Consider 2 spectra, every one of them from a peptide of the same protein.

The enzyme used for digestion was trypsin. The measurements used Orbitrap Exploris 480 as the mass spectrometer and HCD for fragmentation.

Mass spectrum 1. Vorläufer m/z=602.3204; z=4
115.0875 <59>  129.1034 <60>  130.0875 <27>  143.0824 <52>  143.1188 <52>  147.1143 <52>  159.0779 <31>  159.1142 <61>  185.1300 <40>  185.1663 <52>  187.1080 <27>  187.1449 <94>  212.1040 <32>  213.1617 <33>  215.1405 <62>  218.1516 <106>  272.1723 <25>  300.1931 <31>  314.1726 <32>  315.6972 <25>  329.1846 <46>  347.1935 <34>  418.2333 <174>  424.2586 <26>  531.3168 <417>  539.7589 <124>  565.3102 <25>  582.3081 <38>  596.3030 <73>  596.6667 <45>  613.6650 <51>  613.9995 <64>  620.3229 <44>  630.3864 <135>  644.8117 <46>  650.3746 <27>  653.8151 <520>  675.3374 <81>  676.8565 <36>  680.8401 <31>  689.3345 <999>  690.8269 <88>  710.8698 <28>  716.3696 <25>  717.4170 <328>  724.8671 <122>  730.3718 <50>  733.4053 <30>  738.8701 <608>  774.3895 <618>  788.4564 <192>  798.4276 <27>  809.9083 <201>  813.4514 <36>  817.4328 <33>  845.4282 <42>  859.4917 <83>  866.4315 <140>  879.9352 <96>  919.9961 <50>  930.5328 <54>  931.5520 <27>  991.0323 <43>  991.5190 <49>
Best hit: TAVRWDHPDLDAVAAASVLAEAK - confident, 99%
Marked peaks: 115.0875 -> int(AA-CO), 129.1034 -> y1-H2O, 130.0875 -> y1-NH3, 143.0824 -> int(AA), 147.1143 -> y1, 159.0779 -> int(AS), 159.1142 -> int(SV-CO), 185.1300 -> int(LA), 185.1663 -> int(VL-CO), 187.1080 -> int(SV), 213.1617 -> int(VL), 218.1516 -> y2, 300.1931 -> int(SVL), 314.1726 -> int(LAE), 315.6972 -> y6++, 329.1846 -> y3-H2O, 347.1935 -> y3, 418.2333 -> y4, 531.3168 -> y5, 539.7589 -> b9++, 596.3030 -> b10++, 630.3864 -> y6, 644.8117 -> b11-H2O++, 653.8151 -> b11++, 689.3345 -> b12++, 717.4170 -> y7, 730.3718 -> b21+++, 738.8701 -> b13++, 774.3895 -> b14++, 788.4564 -> y8, 809.9083 -> b15++, 845.4282 -> b16++, 859.4917 -> y9, 866.4315 -> b7, 879.9352 -> b17-H2O++, 930.5328 -> y10

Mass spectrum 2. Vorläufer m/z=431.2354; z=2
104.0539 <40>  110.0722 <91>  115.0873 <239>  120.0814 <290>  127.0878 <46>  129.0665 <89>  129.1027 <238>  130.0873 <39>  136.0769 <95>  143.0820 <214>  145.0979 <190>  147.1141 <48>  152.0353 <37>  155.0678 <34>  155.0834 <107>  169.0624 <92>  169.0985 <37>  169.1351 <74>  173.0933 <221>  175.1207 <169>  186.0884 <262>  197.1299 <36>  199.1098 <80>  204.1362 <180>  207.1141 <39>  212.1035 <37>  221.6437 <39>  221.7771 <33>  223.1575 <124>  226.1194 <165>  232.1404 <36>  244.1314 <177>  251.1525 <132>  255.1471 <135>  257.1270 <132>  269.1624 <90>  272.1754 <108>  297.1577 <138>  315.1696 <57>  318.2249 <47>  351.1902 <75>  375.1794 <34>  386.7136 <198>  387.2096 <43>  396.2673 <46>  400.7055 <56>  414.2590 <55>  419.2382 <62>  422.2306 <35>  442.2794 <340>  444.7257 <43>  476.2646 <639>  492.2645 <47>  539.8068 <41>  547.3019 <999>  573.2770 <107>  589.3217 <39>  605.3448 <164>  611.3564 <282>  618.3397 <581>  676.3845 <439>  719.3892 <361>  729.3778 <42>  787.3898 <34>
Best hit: AATAAGFPR - confident, 99%
Marked peaks: 115.0873 -> a2, 120.0814 -> imm(F), 129.0665 -> int(AG), 143.0820 -> b2, 145.0979 -> int(AT-CO), 155.0834 -> int(AT-H2O), 173.0933 -> int(AT), 175.1207 -> y1, 226.1194 -> b3-H2O, 244.1314 -> b3, 255.1471 -> y2-NH3, 272.1754 -> y2, 297.1577 -> b4-H2O, 315.1696 -> b4, 351.1902 -> y7-H2O++, 386.7136 -> y8-H2O++, 387.2096 -> y8-NH3++, 419.2382 -> y3, 422.2306 -> prec-H2O++, 476.2646 -> y4, 547.3019 -> y5, 618.3397 -> y6, 719.3892 -> y7

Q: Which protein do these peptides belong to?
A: LUD domain-containing protein (C3Y92_12610, A0A4P6HLK6, Solidesulfovibrio carbinolicus).

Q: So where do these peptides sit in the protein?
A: AATAAGFPR (15-23), TAVRWDHPDLDAVAAASVLAEAK (78-100).

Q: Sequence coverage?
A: Coverage: 32 of 219 residues, 15%.